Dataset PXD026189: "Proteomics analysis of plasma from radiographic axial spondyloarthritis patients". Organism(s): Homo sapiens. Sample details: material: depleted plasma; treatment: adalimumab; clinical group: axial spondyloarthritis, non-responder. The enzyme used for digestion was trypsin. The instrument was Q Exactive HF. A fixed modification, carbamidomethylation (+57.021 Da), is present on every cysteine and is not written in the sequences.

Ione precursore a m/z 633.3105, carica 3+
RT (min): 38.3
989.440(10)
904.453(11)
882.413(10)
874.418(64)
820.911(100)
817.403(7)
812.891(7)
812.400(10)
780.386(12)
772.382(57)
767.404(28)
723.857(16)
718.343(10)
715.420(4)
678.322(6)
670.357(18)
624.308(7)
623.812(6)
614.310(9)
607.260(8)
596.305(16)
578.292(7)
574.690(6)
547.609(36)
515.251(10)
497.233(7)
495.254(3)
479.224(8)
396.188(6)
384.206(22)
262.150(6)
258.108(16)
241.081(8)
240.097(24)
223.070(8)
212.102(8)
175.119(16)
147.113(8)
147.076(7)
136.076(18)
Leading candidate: EQPPSLTRN(+0.98)GPLSCGQR
Confidence: secure
Close rivals: none in contention
Modified residues: deamidation on N9
Formula: C77H128N26O28S
Precursor error: -0.8 ppm
Intensity explained: 58%
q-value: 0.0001
Residues whose order the peaks leave open: E1-Q2, S5-R8, P11-L12, S13-Q16
What each peak is: 175.119 y1; 240.097 b2-H2O; 241.081 b2-NH3; 258.108 b2; 547.609 y15³⁺; 607.260 y5; 723.857 y13²⁺; 772.382 y14²⁺; 812.400 y15-NH3²⁺; 817.403 y7; 820.911 y15²⁺; 874.418 y8; 989.440 y9